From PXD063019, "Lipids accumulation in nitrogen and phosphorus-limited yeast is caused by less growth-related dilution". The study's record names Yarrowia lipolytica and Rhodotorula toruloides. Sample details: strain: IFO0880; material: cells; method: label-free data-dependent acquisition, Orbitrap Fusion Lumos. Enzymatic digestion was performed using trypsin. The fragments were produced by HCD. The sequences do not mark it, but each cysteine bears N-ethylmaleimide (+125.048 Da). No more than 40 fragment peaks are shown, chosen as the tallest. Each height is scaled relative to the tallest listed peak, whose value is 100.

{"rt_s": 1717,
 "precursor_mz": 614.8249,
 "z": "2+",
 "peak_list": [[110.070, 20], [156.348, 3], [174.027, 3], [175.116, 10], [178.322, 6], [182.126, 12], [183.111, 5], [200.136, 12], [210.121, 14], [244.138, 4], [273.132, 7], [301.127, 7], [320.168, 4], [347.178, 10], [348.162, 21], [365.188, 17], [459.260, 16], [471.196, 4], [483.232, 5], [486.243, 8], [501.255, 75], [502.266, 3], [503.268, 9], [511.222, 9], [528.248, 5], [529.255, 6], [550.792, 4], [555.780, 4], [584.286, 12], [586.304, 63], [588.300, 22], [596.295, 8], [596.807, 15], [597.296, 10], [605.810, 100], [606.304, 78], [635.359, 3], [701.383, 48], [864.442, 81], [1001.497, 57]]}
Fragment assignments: imm H = 110.07; y(1) = 175.12; a(2) = 200.14; b(2)-H2O = 210.12; HY-CO internal = 273.13; HY internal = 301.13; b(3)-H2O = 347.18; b(3)-NH3 = 348.16; b(3) = 365.19; y(4) = 459.26; y(8)(2+) = 501.26; b(4)-NH3 = 511.22; b(4) = 528.25; y(9)(2+) = 550.79; y(5) = 588.30; precursor-H2O(2+) = 605.81; precursor-NH3(2+) = 606.30; y(6) = 701.38; y(7) = 864.44; y(8) = 1001.50
Top candidate: QVHYLEGQVR, 99%
Modifications: none | Chemical formula: C54H85N17O16 | Theoretical neutral mass: 1227.6360 Da | Precursor error: -0.6 ppm | Explained intensity: 77% | Precursor neutral mass: 1227.635 Da | Order not shown by the fragments: G7-V9